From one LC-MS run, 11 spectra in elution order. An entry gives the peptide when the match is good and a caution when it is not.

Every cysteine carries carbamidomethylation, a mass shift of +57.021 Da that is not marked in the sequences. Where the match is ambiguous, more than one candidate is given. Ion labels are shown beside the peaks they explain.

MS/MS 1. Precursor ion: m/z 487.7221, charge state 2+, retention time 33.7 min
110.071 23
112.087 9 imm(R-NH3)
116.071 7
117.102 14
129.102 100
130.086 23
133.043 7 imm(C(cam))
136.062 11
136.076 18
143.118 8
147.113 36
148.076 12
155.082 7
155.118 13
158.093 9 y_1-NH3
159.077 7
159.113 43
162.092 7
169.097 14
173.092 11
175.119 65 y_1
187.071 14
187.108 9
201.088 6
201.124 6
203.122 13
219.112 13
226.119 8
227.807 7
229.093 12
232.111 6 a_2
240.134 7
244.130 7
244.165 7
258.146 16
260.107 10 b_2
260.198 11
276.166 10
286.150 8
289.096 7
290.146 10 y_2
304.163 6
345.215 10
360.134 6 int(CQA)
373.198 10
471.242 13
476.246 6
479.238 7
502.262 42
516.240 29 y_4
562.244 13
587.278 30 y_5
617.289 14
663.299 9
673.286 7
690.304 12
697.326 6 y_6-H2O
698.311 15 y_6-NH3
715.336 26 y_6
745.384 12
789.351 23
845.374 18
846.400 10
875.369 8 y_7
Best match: VCQAPEDR
Estimated probability: 0.98
Could also be: n/a
Error: +0.9 ppm
Matched intensity: 25%
Observed mass: 973.430 Da
Residues the ladder does not order: P5-E6

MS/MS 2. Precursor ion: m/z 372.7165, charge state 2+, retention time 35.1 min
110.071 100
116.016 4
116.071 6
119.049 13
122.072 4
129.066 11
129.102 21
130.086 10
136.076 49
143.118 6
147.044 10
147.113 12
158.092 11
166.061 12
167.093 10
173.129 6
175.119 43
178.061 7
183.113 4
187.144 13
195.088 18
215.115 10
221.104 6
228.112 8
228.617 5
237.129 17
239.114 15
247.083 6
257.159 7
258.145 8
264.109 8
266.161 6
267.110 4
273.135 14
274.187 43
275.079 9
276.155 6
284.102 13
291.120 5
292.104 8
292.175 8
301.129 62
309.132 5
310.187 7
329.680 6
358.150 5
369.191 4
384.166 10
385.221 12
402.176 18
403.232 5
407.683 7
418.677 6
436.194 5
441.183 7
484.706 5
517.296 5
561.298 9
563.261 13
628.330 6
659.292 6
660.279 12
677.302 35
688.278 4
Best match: not identified
Observed mass: 743.418 Da

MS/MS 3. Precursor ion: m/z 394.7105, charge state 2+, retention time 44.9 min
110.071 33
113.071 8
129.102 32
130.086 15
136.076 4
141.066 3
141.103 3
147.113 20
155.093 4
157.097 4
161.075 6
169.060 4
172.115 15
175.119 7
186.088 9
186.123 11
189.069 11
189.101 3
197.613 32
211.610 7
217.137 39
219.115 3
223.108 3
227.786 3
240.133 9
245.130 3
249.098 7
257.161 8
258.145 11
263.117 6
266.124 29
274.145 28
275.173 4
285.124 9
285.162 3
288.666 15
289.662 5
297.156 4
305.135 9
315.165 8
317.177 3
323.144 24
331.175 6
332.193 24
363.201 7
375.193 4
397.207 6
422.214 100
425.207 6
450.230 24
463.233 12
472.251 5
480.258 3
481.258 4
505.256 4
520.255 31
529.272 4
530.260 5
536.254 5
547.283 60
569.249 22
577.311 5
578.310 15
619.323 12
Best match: no reliable match
Observed mass: 787.406 Da

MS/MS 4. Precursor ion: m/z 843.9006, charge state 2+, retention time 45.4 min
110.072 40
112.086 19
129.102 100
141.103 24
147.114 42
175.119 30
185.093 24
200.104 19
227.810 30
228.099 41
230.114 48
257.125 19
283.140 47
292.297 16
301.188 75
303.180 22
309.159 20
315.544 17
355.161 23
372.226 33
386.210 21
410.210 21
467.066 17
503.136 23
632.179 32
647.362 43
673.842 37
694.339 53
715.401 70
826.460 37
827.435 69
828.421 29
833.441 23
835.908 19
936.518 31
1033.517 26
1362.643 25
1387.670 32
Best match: no peptide assigned
Observed mass: 1685.787 Da

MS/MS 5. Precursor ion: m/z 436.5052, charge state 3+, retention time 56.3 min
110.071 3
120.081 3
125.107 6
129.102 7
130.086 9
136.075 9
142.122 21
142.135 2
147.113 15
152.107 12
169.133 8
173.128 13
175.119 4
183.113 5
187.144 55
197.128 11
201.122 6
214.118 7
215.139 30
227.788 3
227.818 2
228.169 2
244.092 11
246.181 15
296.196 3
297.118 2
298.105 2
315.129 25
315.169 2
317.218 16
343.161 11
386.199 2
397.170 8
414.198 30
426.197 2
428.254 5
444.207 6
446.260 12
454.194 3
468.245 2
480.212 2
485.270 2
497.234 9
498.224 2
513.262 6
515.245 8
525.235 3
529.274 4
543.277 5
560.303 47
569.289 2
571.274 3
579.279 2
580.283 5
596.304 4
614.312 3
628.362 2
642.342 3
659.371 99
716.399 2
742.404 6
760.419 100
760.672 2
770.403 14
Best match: unknown
Observed mass: 1306.494 Da
Several fragments fit a peptide of similar m/z: LTVNEAVK (2+, m/z 437.26): 147.113 -> y_1, 215.139 -> b_2, 246.181 -> y_2, 317.218 -> y_3, 446.260 -> y_4, 560.303 -> y_5, 659.371 -> y_6, 760.419 -> y_7

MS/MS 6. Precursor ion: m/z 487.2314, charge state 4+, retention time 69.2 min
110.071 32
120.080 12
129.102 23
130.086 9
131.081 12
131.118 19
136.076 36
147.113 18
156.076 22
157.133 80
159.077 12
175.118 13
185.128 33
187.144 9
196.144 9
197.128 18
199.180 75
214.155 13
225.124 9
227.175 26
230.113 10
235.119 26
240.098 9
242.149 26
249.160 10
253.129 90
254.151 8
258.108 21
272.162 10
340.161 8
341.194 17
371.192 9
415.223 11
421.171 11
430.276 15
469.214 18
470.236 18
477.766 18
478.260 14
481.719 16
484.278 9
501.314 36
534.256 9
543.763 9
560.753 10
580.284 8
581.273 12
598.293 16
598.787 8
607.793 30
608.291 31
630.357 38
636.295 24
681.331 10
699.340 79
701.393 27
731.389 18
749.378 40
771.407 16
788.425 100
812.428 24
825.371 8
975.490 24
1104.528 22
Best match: unknown
Observed mass: 1944.896 Da
Several fragments fit a peptide of similar m/z: ILQEYITQEGHK (3+, m/z 486.92): 147.113 -> y_1, 227.175 -> b_2, 341.194 -> y_3, 470.236 -> y_4, 484.278 -> b_4, 598.293 -> y_5, 699.340 -> y_6, 812.428 -> y_7, 975.490 -> y_8, 1104.528 -> y_9

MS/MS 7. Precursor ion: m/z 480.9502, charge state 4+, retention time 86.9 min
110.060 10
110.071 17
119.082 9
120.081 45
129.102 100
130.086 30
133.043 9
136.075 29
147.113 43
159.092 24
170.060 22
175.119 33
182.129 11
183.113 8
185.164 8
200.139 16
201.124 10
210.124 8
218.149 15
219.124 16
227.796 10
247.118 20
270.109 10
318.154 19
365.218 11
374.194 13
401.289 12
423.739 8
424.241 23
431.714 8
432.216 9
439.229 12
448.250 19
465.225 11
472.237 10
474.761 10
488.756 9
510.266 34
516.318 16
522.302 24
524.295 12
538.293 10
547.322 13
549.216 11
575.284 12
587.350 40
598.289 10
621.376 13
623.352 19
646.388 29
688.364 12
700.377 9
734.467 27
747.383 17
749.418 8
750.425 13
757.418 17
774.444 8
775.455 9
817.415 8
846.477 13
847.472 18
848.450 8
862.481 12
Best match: no confident match
Observed mass: 1919.772 Da

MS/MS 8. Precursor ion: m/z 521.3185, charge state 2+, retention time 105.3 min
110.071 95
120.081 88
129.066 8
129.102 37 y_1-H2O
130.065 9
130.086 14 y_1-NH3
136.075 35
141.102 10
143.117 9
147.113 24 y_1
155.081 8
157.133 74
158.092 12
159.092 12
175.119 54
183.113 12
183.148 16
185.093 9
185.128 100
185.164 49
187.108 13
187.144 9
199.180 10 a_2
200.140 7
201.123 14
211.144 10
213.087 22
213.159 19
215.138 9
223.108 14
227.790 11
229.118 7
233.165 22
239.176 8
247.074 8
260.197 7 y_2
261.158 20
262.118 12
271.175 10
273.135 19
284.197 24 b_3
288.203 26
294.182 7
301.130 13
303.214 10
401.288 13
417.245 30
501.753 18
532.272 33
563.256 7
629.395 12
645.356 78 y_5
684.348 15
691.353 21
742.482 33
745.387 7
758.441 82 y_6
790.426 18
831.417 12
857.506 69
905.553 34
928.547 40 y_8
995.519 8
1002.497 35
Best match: ILGLEQQLK
Estimated probability: 0.55
Could also be: LLGELLLDR, probability 0.10
Observed mass: 1040.622 Da

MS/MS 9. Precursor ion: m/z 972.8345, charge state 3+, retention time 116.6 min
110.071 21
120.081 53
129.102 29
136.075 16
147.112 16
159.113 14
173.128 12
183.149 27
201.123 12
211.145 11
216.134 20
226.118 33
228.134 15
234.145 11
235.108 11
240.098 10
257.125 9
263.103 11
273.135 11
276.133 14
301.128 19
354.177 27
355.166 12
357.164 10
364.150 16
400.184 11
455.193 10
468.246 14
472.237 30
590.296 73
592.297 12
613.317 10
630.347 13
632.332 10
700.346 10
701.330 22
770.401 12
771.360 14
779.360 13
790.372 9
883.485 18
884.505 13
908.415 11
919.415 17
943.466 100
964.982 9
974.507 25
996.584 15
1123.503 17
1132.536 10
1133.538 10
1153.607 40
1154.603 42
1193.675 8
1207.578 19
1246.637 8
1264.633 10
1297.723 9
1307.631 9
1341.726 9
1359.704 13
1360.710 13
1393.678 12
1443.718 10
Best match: unidentified
Observed mass: 2915.482 Da

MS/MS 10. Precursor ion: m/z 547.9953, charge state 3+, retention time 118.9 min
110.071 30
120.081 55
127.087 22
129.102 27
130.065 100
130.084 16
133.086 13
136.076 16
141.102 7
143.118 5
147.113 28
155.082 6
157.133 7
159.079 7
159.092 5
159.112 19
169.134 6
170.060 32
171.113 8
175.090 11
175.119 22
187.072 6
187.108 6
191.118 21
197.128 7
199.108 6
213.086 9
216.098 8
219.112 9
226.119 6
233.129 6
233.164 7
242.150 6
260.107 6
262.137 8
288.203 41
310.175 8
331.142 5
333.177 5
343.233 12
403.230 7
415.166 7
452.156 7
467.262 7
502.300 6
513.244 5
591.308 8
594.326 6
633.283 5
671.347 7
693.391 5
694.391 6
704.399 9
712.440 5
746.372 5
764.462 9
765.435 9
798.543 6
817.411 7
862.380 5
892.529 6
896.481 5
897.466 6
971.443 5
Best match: no confident match
Observed mass: 1640.964 Da

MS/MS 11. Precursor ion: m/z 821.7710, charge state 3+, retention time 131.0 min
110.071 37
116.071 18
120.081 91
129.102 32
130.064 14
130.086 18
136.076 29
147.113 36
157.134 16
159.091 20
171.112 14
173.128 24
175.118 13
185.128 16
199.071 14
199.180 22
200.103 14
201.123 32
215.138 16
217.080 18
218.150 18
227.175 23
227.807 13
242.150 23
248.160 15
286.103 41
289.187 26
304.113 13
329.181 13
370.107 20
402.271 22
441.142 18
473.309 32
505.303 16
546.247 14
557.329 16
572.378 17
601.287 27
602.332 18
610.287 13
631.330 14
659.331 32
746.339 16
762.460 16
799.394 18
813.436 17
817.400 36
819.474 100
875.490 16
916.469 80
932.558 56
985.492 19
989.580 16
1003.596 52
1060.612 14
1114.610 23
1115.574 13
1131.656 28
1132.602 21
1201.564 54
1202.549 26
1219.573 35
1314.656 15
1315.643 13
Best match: unidentified
Observed mass: 2462.291 Da

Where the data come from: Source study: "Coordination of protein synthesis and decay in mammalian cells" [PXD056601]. Taxon: Mus musculus. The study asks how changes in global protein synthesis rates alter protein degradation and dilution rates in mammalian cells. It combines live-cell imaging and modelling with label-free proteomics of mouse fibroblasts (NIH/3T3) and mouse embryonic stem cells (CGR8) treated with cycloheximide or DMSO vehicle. The digestion used trypsin. Instrument = Orbitrap Exploris 480; fragmentation = HCD.